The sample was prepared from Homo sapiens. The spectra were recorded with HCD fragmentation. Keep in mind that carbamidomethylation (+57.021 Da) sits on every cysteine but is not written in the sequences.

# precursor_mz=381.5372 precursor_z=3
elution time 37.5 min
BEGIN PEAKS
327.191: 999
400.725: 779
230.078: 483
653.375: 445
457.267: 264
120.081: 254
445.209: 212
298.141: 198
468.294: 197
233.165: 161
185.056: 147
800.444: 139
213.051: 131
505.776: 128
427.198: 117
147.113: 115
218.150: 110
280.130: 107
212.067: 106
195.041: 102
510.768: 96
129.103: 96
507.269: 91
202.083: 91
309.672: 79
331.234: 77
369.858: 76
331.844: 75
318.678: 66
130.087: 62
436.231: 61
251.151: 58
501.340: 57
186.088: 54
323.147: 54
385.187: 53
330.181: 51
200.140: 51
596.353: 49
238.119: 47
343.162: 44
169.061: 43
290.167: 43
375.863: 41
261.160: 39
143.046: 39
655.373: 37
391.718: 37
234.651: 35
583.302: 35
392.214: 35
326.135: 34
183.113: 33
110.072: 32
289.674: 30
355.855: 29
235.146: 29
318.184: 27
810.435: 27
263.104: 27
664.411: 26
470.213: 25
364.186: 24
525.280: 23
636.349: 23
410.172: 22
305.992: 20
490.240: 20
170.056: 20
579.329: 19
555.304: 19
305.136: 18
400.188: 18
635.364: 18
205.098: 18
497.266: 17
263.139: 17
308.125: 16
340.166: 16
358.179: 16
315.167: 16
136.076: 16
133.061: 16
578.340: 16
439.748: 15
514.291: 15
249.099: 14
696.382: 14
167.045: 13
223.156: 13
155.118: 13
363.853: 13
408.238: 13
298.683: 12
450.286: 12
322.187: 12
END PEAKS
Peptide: DNLFGQHLAK
Match probability: 0.99
Runners-up: none in contention
Modifications: none
Molecular formula: C51H79N15O15
Mass error: +1.5 ppm
Explained intensity: 71%
Cleavages seen: 9 of 9
Protein: Torsin-1A (TOR1A, O14656)
Taxon: Homo sapiens
Measured neutral mass: 1141.590 Da
Order not fixed by the main ion series: none
Annotation:
ion	m/z
y1	147.113
y2	218.150
y3	331.234
y4	468.294
y4++	234.651
y5	596.353
y5++	298.683
y6	653.375
y6++	327.191
y7	800.444
y7++	400.725
y8++	457.267
y9++	514.291
b2	230.078
b3	343.162
y1-H2O	129.103
y1-NH3	130.087
y2-H2O	200.140
y4-H2O	450.286
y5-NH3	579.329
y5-NH3++	290.167
y6-NH3	636.349
y6-NH3++	318.678
y7-NH3++	392.214
y9-NH3++	505.776
b2-H2O	212.067
b2-NH3	213.051
b3-NH3	326.135
b9-NH3++	490.240
a2	202.083
a3	315.167
parent-NH3+++	375.863
internal-GQ	186.088
internal-FG	205.098
internal-HL-CO	223.156
internal-LF-CO	233.165
internal-HL	251.151
internal-LF	261.160
internal-LFG	318.184
internal-HLA	322.187
internal-GQH	323.147
internal-GQHL	436.231
internal-FGQH	470.213
imm. H	110.072
imm. F	120.081